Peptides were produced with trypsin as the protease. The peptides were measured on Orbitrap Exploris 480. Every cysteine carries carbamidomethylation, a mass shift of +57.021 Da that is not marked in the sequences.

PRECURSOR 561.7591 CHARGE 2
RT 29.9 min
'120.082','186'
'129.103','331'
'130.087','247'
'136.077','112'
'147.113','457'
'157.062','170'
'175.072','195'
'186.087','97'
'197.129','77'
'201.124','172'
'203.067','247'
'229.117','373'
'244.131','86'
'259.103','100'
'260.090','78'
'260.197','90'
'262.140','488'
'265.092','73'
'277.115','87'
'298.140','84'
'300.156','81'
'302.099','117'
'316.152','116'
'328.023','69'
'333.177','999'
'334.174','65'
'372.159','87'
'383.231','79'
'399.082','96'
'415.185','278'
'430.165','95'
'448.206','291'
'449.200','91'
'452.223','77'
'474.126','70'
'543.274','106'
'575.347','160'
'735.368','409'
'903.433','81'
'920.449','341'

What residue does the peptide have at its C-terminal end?
Lysine (K).

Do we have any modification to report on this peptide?
No modification to report.

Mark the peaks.
mz,ion
129.103,y1-H2O+
130.087,y1-NH3+
147.113,y1+
175.072,a2+
203.067,b2+
260.090,b3+
260.197,y2+
298.140,int SDL-H2O
316.152,int SDL
452.223,y8-NH3++
575.347,y5+
735.368,y6+
903.433,y8-NH3+
920.449,y8+

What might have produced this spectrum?
1. SDGQCSDLLK	very high

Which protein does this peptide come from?
1,3-beta-glucanosyltransferase (AO090001000635, Q2UMT1, Aspergillus oryzae), residues 442 to 451.

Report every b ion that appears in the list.
b2 and b3.

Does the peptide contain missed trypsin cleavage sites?
Missed sites: 0.